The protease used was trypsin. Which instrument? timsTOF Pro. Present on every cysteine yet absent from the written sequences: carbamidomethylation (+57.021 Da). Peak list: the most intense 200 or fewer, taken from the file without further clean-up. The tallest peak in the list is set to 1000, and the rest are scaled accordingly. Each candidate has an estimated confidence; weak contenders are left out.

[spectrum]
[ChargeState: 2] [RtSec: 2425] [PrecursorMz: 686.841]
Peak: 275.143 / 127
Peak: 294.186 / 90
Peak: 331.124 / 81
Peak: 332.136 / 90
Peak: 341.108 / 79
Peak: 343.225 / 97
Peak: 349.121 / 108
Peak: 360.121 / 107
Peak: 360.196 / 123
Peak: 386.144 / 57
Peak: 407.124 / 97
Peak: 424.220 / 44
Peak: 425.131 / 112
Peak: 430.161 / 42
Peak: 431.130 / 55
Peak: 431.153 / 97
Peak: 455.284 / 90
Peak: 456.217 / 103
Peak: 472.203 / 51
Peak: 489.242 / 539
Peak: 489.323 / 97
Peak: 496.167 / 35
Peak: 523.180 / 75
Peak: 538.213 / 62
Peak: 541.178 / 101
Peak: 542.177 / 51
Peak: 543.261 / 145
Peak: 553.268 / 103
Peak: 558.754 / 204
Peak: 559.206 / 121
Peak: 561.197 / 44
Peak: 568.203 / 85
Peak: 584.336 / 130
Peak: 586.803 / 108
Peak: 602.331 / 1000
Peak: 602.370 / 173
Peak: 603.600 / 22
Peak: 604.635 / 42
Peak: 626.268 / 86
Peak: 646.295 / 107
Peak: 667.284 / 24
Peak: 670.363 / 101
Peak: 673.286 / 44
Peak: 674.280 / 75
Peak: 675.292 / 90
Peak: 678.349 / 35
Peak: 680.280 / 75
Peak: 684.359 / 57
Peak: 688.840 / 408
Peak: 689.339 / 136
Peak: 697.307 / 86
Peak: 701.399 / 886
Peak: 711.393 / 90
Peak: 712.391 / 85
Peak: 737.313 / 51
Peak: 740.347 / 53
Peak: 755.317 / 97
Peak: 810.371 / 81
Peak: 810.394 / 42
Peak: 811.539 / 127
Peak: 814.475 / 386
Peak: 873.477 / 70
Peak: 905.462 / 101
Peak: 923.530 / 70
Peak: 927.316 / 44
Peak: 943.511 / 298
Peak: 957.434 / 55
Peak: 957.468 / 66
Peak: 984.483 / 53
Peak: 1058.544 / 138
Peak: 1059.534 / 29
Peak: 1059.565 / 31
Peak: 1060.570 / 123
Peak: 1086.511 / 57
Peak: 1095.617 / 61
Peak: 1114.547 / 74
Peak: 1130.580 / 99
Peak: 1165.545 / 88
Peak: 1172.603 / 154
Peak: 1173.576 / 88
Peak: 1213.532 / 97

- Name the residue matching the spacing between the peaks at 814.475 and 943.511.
  The observed gap, 129.036, agrees with the residue mass of glutamate (E), 129.043.

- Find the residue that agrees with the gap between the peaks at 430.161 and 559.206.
  The peaks are 129.045 apart, matching glutamate (E) with residue mass 129.043.

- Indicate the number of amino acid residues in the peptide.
  Its length is 12 residues.

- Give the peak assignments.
  y3 +NAR = 360.196; y4 +E = 489.242; y5 +L = 602.331; y6 +V = 701.399; y7 +L = 814.475; y8 +E = 943.511; y9 +D = 1058.544; y10 +N = 1172.603; y10++ = 586.803; b4 = 430.161; b5 +E = 559.206; y6-NH3 = 684.359; int NDEL = 472.203

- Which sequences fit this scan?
  1) AENDELVLENAR, very strong